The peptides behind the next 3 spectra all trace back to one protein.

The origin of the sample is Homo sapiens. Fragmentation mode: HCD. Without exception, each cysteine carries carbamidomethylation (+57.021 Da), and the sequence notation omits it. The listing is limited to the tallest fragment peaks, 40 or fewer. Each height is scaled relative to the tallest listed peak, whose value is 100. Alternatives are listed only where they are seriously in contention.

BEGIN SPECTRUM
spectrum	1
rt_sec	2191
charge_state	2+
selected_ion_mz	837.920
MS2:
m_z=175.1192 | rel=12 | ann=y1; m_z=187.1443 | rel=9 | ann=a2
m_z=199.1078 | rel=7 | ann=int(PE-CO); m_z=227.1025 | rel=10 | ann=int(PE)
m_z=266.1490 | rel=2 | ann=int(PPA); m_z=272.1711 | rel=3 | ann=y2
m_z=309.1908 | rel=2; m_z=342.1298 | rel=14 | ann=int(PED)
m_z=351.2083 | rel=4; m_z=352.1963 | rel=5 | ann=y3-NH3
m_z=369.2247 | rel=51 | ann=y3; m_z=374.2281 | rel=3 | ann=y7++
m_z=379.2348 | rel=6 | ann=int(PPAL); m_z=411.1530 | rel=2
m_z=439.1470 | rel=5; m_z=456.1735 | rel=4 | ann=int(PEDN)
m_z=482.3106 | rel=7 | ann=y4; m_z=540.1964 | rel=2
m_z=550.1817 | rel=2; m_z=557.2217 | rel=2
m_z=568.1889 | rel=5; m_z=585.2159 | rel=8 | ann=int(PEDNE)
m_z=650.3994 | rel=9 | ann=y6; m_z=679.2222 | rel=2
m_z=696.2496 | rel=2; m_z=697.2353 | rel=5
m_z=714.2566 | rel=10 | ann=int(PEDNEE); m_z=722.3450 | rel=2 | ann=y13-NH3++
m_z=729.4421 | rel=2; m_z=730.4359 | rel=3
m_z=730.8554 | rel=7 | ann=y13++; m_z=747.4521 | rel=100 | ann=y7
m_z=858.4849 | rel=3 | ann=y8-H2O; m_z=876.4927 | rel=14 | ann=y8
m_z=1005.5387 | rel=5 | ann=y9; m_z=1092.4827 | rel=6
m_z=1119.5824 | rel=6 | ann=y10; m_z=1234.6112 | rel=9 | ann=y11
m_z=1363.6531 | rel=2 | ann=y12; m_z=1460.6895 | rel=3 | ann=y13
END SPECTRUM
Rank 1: TLPEDNEEPPALPPR [confident]

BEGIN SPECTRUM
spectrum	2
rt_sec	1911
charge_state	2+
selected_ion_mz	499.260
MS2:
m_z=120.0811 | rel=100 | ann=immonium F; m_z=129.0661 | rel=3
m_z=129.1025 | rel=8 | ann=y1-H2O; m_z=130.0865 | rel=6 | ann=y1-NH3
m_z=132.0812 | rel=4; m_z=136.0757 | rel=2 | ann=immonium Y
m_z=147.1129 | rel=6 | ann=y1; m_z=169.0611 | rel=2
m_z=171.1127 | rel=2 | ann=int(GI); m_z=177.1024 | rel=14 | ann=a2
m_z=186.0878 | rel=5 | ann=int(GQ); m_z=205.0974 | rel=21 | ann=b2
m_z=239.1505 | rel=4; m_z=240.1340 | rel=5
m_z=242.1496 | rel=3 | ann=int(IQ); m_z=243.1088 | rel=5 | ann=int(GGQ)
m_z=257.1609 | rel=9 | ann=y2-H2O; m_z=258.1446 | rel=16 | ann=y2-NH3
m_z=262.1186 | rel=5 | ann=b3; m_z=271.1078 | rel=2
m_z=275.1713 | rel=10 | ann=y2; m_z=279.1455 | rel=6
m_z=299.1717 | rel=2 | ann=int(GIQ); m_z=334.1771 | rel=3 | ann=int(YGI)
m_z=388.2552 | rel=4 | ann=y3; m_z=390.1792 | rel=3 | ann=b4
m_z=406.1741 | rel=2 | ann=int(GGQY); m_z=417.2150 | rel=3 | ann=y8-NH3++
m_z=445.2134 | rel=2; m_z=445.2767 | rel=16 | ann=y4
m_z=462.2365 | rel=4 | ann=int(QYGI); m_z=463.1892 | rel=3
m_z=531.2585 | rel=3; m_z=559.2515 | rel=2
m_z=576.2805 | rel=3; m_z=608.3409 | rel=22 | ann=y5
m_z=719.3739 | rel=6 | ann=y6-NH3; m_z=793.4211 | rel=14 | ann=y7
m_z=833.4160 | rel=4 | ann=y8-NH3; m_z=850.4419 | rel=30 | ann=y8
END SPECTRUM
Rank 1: FGGQYGIQK [confident]

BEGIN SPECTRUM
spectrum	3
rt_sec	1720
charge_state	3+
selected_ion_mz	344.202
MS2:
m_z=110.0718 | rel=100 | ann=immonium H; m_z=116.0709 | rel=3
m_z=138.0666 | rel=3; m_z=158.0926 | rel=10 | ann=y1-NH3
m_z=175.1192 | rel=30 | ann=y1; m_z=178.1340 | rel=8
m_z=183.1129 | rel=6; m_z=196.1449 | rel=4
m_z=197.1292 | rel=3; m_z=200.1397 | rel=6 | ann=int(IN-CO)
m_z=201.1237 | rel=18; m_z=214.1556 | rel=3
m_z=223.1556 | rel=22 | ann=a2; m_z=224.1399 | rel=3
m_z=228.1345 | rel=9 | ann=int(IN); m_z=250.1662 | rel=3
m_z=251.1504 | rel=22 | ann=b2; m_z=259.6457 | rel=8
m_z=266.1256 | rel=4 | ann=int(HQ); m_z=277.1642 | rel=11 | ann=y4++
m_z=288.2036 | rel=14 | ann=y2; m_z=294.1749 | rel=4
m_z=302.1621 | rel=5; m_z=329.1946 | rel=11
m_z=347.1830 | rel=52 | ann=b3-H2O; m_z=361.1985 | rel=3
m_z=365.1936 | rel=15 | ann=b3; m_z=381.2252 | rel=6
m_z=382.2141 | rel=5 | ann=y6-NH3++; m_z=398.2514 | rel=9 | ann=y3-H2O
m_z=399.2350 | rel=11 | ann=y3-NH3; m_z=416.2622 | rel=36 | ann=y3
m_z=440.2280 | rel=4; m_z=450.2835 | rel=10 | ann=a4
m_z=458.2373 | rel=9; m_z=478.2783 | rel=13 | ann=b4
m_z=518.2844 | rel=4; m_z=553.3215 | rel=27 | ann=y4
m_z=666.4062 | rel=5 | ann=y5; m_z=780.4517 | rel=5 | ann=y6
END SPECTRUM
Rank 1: HINIHQLR [confident]

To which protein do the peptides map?
Hematopoietic lineage cell-specific protein (HCLS1, P14317).

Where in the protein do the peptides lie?
HINIHQLR (51-58), FGGQYGIQK (194-202), TLPEDNEEPPALPPR (333-347).

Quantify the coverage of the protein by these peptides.
They account for 32 of the protein's 486 residues (7%).